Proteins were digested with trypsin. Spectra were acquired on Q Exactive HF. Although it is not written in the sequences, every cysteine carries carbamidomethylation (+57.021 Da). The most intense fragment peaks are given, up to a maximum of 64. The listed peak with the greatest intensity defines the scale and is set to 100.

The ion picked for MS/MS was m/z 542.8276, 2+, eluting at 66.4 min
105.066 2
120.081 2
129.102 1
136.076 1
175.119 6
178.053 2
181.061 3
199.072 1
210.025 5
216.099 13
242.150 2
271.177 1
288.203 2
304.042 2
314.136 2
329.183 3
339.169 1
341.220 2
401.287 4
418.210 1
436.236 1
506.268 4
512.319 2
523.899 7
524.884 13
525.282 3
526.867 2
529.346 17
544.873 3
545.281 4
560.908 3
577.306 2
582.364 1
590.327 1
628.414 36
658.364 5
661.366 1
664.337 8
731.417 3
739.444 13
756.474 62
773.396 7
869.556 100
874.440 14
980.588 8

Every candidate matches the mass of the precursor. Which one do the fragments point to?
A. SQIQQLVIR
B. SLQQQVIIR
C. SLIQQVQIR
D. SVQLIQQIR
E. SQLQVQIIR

E
Per candidate, the matched b and y ions number 7 for A, 6 for B, 2 for C, 2 for D and 9 for E.

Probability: 99%
Peak annotations:
| m/z | ion |
|---|---|
| 175.119 | y1 |
| 199.072 | b2-NH3 |
| 216.099 | b2 |
| 242.150 | internal QL |
| 271.177 | y2-NH3 |
| 288.203 | y2 |
| 329.183 | b3 |
| 341.220 | internal LQV |
| 401.287 | y3 |
| 512.319 | y4-NH3 |
| 529.346 | y4 |
| 628.414 | y5 |
| 739.444 | y6-NH3 |
| 756.474 | y6 |
| 869.556 | y7 |
| 980.588 | y8-NH3 |